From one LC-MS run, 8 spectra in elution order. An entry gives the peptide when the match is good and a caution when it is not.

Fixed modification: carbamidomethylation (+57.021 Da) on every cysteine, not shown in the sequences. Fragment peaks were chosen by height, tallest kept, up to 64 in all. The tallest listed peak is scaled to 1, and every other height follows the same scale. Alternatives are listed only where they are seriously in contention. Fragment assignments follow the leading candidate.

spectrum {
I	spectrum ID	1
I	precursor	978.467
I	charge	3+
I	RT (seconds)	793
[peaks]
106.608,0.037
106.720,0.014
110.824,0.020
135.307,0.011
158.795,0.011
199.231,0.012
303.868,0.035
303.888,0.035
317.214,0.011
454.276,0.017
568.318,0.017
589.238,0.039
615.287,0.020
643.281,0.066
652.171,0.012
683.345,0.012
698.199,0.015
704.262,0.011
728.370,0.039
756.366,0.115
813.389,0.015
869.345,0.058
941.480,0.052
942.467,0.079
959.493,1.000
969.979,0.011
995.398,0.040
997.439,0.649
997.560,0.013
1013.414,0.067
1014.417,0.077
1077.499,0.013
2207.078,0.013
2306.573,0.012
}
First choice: no confident match

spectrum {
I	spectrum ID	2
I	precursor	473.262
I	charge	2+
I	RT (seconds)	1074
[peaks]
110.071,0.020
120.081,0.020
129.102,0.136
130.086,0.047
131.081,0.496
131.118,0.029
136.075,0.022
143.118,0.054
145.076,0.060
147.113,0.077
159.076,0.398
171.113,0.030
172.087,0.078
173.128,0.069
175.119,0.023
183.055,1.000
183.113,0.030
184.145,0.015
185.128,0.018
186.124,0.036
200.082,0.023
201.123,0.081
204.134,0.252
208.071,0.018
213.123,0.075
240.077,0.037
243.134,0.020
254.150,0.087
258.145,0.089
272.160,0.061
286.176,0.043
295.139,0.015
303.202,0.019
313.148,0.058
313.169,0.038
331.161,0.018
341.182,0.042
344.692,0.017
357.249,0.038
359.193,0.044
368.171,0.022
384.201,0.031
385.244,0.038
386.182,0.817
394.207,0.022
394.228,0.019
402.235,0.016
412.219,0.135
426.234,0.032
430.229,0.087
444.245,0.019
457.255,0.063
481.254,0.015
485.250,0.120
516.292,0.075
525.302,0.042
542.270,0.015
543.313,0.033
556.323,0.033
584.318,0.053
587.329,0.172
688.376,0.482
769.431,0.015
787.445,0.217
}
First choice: unknown

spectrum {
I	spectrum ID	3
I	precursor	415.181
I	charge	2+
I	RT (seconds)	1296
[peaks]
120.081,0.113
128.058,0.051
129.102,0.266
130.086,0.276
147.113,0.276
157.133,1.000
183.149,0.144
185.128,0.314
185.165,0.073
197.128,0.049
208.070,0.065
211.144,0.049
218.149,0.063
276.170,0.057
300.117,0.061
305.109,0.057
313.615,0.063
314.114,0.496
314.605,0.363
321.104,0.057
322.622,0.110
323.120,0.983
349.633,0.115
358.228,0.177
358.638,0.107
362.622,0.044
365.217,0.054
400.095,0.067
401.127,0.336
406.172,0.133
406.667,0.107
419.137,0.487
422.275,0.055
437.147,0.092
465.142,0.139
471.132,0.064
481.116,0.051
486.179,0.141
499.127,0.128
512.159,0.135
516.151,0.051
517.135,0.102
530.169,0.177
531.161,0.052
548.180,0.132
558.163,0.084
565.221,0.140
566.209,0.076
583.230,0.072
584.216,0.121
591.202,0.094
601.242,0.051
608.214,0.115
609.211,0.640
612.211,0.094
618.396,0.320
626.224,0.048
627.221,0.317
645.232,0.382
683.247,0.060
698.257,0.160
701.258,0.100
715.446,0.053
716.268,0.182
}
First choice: no reliable match

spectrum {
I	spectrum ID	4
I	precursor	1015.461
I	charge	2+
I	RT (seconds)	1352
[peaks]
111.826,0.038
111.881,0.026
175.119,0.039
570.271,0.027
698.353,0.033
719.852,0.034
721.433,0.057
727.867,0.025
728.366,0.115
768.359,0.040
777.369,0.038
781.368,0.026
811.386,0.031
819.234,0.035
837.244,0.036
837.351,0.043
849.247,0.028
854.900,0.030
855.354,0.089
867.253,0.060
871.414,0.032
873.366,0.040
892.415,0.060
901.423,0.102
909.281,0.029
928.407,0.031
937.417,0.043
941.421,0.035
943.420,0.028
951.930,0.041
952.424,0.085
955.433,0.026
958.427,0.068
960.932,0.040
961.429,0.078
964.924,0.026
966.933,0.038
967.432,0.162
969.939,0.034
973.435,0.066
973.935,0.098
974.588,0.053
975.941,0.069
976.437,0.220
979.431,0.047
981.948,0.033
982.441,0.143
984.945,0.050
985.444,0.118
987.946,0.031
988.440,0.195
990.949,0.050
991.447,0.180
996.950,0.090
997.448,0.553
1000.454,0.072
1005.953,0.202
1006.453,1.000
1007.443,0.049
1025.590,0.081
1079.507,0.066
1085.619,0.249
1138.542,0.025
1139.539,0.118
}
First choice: no confident match

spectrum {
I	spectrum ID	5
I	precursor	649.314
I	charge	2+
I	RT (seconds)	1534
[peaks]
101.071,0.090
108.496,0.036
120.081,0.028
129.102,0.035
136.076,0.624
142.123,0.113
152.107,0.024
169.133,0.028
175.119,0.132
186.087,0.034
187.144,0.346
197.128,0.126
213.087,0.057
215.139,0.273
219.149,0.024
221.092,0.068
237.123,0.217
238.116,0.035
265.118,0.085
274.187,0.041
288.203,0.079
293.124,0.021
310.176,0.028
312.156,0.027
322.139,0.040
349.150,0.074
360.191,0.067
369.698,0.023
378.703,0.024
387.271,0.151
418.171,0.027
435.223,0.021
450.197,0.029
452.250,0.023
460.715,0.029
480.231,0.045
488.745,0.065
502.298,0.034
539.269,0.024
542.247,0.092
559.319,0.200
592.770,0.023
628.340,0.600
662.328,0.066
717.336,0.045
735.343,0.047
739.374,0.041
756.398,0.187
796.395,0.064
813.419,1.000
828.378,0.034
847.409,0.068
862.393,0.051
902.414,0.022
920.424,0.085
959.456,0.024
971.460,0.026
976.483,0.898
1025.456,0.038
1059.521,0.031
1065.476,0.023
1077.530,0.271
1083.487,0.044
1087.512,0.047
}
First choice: no peptide assigned

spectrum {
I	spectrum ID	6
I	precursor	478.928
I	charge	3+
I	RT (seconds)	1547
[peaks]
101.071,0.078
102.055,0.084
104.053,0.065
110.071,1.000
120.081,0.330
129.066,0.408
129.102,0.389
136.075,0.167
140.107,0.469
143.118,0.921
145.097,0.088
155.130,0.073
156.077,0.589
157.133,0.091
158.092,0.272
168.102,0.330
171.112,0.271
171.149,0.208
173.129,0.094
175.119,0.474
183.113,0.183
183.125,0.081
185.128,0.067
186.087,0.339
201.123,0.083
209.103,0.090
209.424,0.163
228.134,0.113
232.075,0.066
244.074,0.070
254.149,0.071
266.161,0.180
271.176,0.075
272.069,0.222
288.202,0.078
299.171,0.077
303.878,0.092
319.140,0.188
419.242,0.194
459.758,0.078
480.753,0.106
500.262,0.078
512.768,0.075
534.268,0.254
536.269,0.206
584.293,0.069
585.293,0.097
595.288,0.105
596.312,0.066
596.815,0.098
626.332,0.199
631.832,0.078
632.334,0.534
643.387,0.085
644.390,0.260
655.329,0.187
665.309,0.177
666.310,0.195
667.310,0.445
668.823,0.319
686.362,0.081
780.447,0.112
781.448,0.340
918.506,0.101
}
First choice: unidentified

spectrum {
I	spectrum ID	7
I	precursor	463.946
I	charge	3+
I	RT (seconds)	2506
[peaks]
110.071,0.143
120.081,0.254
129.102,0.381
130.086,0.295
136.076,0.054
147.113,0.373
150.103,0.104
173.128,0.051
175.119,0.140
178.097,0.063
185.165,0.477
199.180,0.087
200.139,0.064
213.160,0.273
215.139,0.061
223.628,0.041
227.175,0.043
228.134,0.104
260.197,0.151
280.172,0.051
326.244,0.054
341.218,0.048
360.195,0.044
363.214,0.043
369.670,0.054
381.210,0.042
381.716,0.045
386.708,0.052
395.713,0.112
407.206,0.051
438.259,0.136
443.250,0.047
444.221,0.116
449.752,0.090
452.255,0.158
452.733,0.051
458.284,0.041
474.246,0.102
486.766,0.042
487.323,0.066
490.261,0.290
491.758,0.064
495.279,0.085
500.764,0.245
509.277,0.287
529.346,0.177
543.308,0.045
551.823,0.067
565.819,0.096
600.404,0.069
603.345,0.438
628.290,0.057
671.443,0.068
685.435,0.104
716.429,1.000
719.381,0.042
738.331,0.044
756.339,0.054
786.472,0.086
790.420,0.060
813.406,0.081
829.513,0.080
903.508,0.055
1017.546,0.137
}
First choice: none found
Several fragments fit a peptide of similar m/z: VIILSLDR, charge 2, m/z 464.80; its peaks: 175.119 y1, 213.160 b2, 326.244 b3, 490.261 y4, 603.345 y5, 716.429 y6, 829.513 y7

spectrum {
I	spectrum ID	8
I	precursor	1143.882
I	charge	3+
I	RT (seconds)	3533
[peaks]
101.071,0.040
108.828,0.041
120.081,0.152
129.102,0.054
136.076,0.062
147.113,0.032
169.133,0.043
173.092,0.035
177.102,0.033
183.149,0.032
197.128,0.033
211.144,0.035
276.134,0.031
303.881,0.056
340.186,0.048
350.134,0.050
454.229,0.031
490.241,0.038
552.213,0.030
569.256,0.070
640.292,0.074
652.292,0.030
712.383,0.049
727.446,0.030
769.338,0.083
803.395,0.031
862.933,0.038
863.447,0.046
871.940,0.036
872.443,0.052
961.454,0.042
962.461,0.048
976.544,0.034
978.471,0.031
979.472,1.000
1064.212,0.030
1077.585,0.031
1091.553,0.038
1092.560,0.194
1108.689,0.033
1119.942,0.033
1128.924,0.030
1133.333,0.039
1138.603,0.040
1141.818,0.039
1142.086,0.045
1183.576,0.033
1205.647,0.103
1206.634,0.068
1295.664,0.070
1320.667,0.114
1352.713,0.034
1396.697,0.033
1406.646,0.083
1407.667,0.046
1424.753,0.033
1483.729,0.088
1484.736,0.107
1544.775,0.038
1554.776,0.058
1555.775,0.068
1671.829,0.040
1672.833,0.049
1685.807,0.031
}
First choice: no confident match

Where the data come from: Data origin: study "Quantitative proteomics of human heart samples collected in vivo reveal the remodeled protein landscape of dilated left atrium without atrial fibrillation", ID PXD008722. The sample was taken from Homo sapiens. Sample details: material: right atrium biopsy; clinical group: mitral valve regurgitation; fraction: 5. The proteins had been digested by trypsin. Instrument and fragmentation method: Q Exactive, HCD.